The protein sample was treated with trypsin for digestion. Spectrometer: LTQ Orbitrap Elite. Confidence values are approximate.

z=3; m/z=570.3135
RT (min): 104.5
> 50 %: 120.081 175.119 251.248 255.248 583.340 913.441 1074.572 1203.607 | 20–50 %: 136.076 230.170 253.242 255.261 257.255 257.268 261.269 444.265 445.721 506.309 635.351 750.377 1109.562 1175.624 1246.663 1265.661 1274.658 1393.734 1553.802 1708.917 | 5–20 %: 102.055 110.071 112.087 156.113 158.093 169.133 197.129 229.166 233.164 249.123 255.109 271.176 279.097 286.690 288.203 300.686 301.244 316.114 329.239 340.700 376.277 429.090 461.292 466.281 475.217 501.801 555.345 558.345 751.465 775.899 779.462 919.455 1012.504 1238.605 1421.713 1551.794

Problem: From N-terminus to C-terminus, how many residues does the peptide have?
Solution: Number of residues: 12.

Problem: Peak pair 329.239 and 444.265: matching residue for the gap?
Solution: Gap: 115.026 | Match: aspartate (D) | Residue mass: 115.027

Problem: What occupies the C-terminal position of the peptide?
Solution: Arginine (R)

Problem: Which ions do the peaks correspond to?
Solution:
- y1, 175.119
- y2, 288.203
- y4, 506.309
- y5, 635.351
- y6, 750.377
- y7, 913.441
- y8, 1012.504
- y9, 1109.562
- y10, 1265.661
- b1, 329.239
- b2, 444.265
- b3++, 300.686
- b7, 1074.572
- b9, 1274.658
- b10, 1421.713
- y1-NH3, 158.093
- y2-NH3, 271.176
- b3-NH3, 583.340
- b4-NH3++, 340.700
- b5-NH3, 779.462
- a1, 301.244
- a9, 1246.663
- a10, 1393.734
- parent, 1708.917
- internal PV-CO, 169.133
- internal PV, 197.129
- internal YD, 279.097
- internal DEA, 316.114
- internal PVYD, 475.217
- Imm-E, 102.055
- Imm-R-NH3, 112.087
- Imm-F, 120.081
- Imm-Y, 136.076
- tag ion, 230.170

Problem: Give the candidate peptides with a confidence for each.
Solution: [+229.1629]-VDRPVYDEAFLR
Confidence in the match: high